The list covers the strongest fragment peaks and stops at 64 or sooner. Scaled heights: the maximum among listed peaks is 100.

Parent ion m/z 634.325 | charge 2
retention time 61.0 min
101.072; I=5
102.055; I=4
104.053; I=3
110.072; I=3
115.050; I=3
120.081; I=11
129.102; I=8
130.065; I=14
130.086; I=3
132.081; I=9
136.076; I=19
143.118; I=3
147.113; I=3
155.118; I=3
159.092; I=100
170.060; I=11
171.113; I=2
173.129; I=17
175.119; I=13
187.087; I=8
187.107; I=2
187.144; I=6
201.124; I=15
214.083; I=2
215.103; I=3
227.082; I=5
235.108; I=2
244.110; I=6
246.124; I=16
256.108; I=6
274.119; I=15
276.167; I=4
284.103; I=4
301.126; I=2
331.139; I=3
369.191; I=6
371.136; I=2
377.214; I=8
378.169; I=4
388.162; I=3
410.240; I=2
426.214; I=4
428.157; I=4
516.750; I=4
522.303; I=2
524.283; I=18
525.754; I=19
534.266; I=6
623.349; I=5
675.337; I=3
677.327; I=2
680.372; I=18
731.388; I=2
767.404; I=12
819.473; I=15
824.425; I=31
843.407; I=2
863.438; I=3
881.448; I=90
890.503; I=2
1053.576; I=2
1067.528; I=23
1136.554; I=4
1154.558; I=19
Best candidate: ISWGGSGVFTTR
P(correct): 0.99
Elemental formula: C57H86N16O17 | Intensity explained: 74% | Backbone bonds with an ion: 11 of 11 | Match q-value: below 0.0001 | Protein's organism: Myxococcus xanthus | Precursor neutral mass: 1266.635 Da | Order not fixed by the main ion series: none
Explained peaks: y1 175.12, y2 276.17, y3 377.21, y4 524.28, y5 623.35, y6 680.37, y7 767.40, y8 824.43, y9 881.45, y10 1067.53, y10 2+ 534.27, y11 1154.56, b2 201.12, y9-H2O 863.44, y10-NH3 2+ 525.75, y11-H2O 1136.55, b3-H2O 369.19, b4-H2O 426.21, a2 173.13, internal GG 115.05, internal WG 244.11, internal SW-CO 246.12, internal SW-H2O 256.11, internal SW 274.12, internal SWG 331.14, internal SWGG 388.16, immonium F 120.08, immonium W 159.09

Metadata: Sample species: Myxococcus xanthus DK 1622. Sample details: strain: DK1622 derivative. Digest: trypsin. Acquisition was done on Q Exactive.